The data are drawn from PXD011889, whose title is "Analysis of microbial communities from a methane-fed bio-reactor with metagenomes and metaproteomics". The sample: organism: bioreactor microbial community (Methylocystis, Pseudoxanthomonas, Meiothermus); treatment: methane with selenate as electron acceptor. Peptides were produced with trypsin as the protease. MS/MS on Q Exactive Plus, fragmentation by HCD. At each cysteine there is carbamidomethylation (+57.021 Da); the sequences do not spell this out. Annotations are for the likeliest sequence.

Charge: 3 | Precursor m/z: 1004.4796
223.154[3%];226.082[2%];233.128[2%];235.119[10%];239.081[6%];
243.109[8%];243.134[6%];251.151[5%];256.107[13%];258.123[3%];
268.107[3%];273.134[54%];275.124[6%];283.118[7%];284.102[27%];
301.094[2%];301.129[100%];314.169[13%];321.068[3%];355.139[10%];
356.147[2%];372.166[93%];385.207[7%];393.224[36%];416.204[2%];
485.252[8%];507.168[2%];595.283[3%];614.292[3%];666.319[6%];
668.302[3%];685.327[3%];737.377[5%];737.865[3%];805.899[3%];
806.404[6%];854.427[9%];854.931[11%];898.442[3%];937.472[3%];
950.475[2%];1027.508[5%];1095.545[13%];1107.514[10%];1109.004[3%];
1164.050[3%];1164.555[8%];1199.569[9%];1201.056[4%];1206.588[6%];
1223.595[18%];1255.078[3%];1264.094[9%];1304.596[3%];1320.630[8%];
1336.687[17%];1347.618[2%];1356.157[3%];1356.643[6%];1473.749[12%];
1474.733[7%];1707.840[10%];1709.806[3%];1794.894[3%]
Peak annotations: internal-HI-CO at 223.154 | internal-PH at 235.119 | internal-IE at 243.134 | internal-HI at 251.151 | internal-WA at 258.123 | a2 at 273.134 | internal-HH at 275.124 | b2-H2O at 283.118 | b2-NH3 at 284.102 | b2 at 301.129 | internal-AIE at 314.169 | internal-CC at 321.068 | b3-NH3 at 355.139 | b3 at 372.166 | internal-AIEA at 385.207 | y3 at 393.224 | b4 at 485.252 | y5 at 595.283 | b5 at 614.292 | b6-NH3 at 668.302 | b6 at 685.327 | y19²⁺ at 1027.508 | y20²⁺ at 1107.514 | b20²⁺ at 1109.004 | y21²⁺ at 1164.050 | y21²⁺ 13C at 1164.555 | y22²⁺ at 1199.569 | y23-H2O²⁺ at 1255.078 | y23²⁺ at 1264.094 | y24²⁺ at 1320.630 | y25²⁺ at 1356.157 | y17 at 1794.894
Interpretation: NWAIEAICCVAPHHIQGTGTISSDFAR (very likely, 90%)
Mods: only the fixed ones | Chemical formula: C130H199N39O40S2 | Calculated monoisotopic mass: 3010.4178 Da | Backbone bonds with an ion: 11 of 26 | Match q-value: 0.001 | Protein: OmpW family protein (EHO51_14550, A0A3G8M7G7) | Location: 387-413